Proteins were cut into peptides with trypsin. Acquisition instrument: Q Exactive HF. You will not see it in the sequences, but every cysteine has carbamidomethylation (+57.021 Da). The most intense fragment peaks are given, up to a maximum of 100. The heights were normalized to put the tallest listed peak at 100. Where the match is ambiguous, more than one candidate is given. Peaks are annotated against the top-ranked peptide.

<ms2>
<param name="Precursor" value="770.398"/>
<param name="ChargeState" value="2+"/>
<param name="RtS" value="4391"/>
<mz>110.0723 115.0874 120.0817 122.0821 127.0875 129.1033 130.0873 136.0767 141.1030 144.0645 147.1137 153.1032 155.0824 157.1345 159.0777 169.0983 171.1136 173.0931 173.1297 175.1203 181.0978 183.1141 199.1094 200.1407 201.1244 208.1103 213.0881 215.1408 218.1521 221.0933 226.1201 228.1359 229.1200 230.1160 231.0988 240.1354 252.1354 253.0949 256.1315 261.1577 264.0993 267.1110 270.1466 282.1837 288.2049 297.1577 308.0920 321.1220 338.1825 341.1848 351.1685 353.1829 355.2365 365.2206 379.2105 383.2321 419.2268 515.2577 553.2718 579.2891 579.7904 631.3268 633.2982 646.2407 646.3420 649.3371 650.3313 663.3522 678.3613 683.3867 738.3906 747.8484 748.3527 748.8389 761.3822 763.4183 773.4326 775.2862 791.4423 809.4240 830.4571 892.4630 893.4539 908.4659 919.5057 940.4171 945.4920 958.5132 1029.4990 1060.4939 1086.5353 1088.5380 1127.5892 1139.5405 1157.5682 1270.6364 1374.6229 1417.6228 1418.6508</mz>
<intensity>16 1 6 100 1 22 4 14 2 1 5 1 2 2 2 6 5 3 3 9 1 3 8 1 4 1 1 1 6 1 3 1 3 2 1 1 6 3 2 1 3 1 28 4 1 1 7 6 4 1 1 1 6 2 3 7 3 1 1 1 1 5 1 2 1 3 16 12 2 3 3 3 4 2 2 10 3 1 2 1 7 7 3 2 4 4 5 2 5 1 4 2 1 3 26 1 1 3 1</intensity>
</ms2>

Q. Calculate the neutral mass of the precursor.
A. The expression (m/z − 1.00728) × 2 evaluates to 1538.781 Da.

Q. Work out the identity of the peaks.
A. {"120.0817": "immonium F", "129.1033": "y1-18", "130.0873": "y1-17", "147.1137": "y1", "171.1136": "a2", "181.0978": "b2-18", "199.1094": "b2", "200.1407": "y2-18", "201.1244": "y2-17", "218.1521": "y2", "252.1354": "b3-18", "270.1466": "b3", "282.1837": "internal PAL", "355.2365": "a4", "365.2206": "b4-18", "383.2321": "b4", "579.2891": "y10^2", "579.7904": "y10^2 iso1", "683.3867": "y6", "830.4571": "y7", "945.4920": "y8", "1157.5682": "y10", "1270.6364": "y11"}

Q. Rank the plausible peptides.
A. TPALPDDFPRPDAK [almost certain, 99%]

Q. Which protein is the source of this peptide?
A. NADH dehydrogenase [ubiquinone] 1 alpha subcomplex subunit 8 (8043186, B7QLT1, Ixodes scapularis), residues 153 to 166.